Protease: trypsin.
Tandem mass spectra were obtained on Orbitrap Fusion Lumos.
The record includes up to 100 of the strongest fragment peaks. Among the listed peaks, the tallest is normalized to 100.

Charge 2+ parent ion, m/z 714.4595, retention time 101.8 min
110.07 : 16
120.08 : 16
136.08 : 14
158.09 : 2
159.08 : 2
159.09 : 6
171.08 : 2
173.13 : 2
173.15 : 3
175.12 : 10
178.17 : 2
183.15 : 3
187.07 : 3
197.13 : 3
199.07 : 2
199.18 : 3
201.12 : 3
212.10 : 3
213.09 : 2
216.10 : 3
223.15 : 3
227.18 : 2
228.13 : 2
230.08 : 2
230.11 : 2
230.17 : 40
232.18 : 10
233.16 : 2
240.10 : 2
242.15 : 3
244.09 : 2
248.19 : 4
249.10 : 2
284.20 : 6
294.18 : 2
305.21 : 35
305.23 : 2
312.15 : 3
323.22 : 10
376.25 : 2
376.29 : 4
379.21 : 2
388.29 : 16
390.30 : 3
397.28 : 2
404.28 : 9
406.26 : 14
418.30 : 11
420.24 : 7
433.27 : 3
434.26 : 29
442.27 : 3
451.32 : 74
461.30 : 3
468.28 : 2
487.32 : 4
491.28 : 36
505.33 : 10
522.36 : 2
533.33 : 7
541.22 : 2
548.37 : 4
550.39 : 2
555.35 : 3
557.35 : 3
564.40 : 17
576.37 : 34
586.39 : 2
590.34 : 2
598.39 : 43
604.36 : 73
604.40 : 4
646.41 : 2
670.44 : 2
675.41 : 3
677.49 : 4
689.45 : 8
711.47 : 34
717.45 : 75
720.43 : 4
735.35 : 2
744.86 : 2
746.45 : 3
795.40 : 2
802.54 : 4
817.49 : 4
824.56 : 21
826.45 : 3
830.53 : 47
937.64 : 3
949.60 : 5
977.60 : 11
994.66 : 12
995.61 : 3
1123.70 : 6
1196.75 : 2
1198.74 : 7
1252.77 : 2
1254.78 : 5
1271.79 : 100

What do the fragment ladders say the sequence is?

The precursor, m/z 714.4595 with charge state 2+, has neutral mass 1426.904 Da.

The y series goes from the C-terminus, and its starting value is water plus a proton (19.018):
y1 451.32: +432.30 = K(+304.21)
y2 598.39: +147.07 = F
y3 711.47: +113.08 = L/I
y4 824.56: +113.09 = L/I
y5 937.64: +113.08 = L/I
y6 994.66: +57.02 = G
The last y ion falls 433.25 short of MH+, which corresponds to E with the terminal +304.21

We read the b series from the N-terminus, starting from a proton (1.007):
b1 434.26: +433.25 = E with the terminal +304.21
b2 491.28: +57.02 = G
b3 604.36: +113.08 = L/I
b4 717.45: +113.09 = L/I
b5 830.53: +113.08 = L/I
b6 977.60: +147.07 = F
Last b ion to whole peptide (MH+, less water): 432.30 = K(+304.21)

The spectrum matches [TMTpro]-EGIILFK[TMTpro], whose calculated mass is 1426.904 Da. The masses do not tell L from I, so that choice is not read from the ladders.

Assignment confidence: almost certain, 99%
Fragment annotation: 120.08 [imm F], 199.18 [II-CO internal], 227.18 [II internal], 284.20 [GII internal], 305.21 [tag ion], 397.28 [GIIL internal], 406.26 [a1], 434.26 [b1], 451.32 [y1], 491.28 [b2], 576.37 [a3], 598.39 [y2], 604.36 [b3], 689.45 [a4], 711.47 [y3], 717.45 [b4], 802.54 [a5], 824.56 [y4], 830.53 [b5], 937.64 [y5], 949.60 [a6], 977.60 [b6], 994.66 [y6]